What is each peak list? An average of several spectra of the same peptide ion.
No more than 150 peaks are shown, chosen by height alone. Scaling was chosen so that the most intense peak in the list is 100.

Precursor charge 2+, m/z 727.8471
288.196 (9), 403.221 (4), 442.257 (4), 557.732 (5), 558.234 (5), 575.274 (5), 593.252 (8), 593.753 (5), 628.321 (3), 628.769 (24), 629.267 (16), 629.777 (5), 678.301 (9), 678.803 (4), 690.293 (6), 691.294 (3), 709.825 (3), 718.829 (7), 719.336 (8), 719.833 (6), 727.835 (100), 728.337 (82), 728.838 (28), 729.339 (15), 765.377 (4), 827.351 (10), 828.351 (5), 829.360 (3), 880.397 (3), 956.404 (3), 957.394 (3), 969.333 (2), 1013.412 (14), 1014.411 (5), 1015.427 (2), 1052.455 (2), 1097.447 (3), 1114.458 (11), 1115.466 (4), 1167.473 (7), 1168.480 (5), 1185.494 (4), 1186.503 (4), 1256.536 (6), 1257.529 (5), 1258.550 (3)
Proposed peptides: {"VVAATGEHDGDDLR": "99%"}
Mods: none
Theoretical neutral mass: 1453.6797 Da
Backbone bonds with an ion: 10 of 13
Peaks accounted for: {"288.196": "y2", "403.221": "y3", "575.274": "y5", "690.293": "y6", "827.351": "y7", "1013.412": "y9", "1114.458": "y10", "557.732": "y10^2", "1185.494": "y11", "593.252": "y11^2", "1256.536": "y12", "628.769": "y12^2", "678.301": "y13^2", "442.257": "b5", "628.321": "b7", "765.377": "b8", "880.397": "b9", "1052.455": "b11", "1167.473": "b12", "718.829": "precursor-18^2", "727.835": "precursor^2", "558.234": "y10^2+i", "593.753": "y11^2+i", "629.267": "y12^2+i", "629.777": "y12^2+2i", "678.803": "y13^2+i", "691.294": "y6+i", "719.336": "precursor-18^2+i", "719.833": "precursor-18^2+2i", "728.337": "precursor^2+i", "728.838": "precursor^2+2i", "729.339": "precursor^2+3i", "828.351": "y7+i", "829.360": "y7+2i", "1014.411": "y9+i", "1015.427": "y9+2i", "1115.466": "y10+i", "1168.480": "b12+i", "1186.503": "y11+i", "1257.529": "y12+i", "1258.550": "y12+2i"}

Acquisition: Sample from Zea mays. MS/MS fragmentation: CID.